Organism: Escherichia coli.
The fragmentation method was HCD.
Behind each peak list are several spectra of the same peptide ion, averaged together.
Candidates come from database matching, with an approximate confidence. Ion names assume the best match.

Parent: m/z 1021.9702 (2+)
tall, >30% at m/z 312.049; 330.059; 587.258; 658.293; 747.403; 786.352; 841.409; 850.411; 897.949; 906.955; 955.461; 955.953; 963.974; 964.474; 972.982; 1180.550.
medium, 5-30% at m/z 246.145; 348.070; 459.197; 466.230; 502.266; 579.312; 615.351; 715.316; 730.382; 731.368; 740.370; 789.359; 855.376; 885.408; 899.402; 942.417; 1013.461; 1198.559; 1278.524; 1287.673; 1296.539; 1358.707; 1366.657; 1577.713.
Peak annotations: y(2) = 246.145; y(4) = 466.230; y(5) = 579.312; y(7) = 747.403; b(4) = 459.197; b(5) = 587.258; b(6) = 658.293; b(7) = 715.316; b(8) = 786.352; b(12) = 1296.539; b(15) = 1577.713; b(15)²⁺ = 789.359; b(17)²⁺ = 899.402; y(7)-NH3 = 730.382; y(13)-H3PO4 = 1287.673; y(14)-H3PO4 = 1358.707; b(9)-H2O = 855.376; b(12)-H3PO4 = 1198.559; b(12)-H2O = 1278.524; b(14)-H3PO4 = 1366.657; b(15)-H3PO4²⁺ = 740.370; b(17)-H3PO4²⁺ = 850.411; b(18)-H3PO4²⁺ = 906.955; parent-H3PO4²⁺ = 972.982; parent-NH3²⁺ = 1013.461; internal-PALGY = 502.266; internal-PALGYL = 615.351
Candidate: SFSHQAGASS(ph)KQPALGYLN
Estimated confidence: possible, 55%
Could also be: SFSHQAGAS(ph)SKQPALGYLN [possible, 40%]
These differ only in where the modification sits.
Source protein: Small ribosomal subunit protein uS7 (rpsG, P02359) | Species: Escherichia coli